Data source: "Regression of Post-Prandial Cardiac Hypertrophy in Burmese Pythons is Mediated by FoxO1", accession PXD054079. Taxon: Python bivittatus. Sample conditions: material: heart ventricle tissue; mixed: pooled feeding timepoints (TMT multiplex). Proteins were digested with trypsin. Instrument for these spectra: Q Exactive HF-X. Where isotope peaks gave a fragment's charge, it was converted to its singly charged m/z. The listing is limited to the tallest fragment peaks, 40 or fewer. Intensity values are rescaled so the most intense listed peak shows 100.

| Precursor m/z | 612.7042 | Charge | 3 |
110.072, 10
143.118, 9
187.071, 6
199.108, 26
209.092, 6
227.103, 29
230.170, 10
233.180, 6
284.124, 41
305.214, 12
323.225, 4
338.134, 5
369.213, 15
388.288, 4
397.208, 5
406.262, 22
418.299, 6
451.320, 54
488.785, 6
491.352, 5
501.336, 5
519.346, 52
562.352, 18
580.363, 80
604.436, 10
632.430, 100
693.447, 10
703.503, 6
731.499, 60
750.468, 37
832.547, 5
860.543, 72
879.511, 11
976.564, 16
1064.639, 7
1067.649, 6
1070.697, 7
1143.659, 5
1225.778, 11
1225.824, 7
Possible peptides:
1. [TMTpro]-TLLVEPEGIEK[TMTpro] (prob. 99%)
Modifications: a TMTpro tag on the N-terminus and a TMTpro tag on K11
Monoisotopic mass: 1835.0901 Da
Precursor mass error: +0.4 ppm
Explained intensity: 87%
Backbone bonds with an ion: 10 of 10
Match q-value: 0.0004
Source protein: Alpha-2-macroglobulin-like (LOC103050261, A0A9F5JDR1)
Position in protein: 663-673
Species: Python bivittatus
Neutral mass: 1835.091 Da
Peak assignments:
187.071  int. EG
199.108  int. EP-CO
209.092  int. EP-H2O
227.103  int. EP
284.124  int. PEG
305.214  whole tag
397.208  int. PEGI
406.262  b1
451.320  y1
488.785  y6++
491.352  a2
501.336  b2-H2O
519.346  b2
562.352  y2-H2O
580.363  y2
604.436  a3
632.430  b3
693.447  y3
703.503  a4
731.499  b4
750.468  y4
832.547  a5
860.543  b5
879.511  y5
976.564  y6
1143.659  b8